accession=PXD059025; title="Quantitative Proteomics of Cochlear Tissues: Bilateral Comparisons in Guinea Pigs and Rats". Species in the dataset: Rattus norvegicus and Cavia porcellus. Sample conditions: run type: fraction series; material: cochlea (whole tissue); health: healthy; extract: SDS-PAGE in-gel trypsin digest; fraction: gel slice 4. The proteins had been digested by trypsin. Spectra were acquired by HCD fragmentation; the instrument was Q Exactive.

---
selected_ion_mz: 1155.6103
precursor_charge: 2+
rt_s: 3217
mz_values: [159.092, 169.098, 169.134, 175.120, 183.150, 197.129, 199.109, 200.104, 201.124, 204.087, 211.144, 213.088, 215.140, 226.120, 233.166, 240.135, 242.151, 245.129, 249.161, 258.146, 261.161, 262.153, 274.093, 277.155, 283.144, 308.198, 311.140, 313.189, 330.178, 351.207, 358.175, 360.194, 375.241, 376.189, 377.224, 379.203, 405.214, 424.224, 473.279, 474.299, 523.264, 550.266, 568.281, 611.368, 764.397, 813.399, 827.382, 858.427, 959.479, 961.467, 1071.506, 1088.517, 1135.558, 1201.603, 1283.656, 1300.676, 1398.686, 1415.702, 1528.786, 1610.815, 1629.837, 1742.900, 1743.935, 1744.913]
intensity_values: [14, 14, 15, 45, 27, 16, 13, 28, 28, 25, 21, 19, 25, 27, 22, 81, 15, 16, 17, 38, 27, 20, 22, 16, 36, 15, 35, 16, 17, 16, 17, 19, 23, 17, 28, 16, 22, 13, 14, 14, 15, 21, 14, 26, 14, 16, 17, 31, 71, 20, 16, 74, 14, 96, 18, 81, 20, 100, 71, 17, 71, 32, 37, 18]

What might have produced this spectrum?
GSLFYLTLDVLETSC(cam)HVLSR
Probability correct: 90%

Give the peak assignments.
y1: 175.120
int. LT-H2O: 197.129
int. SL: 201.124
int. LT: 215.140
int. LF-CO: 233.166
b3-H2O: 240.135
y2-NH3: 245.129
int. YL-CO: 249.161
b3: 258.146
int. LF: 261.161
y2: 262.153
int. YL: 277.155
int. FY-CO: 283.144
int. FY: 311.140
y3: 375.241
b4: 405.214
int. LFY: 424.224
y4: 474.299
b5-H2O: 550.266
b5: 568.281
y5: 611.368
b7-H2O: 764.397
y7: 858.427
y8: 959.479
y9-NH3: 1071.506
y9: 1088.517
y10: 1201.603
y11-NH3: 1283.656
y11: 1300.676
y12-NH3: 1398.686
y12: 1415.702
y13: 1528.786
y14: 1629.837
y15: 1742.900

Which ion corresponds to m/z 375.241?
The peak at m/z 375.241 is assigned to y3, which represents the last 3 residues (LSR), charge 1+.

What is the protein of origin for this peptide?
Fetuin B (FETUB, H0VIN5, Cavia porcellus), residues 81 to 100.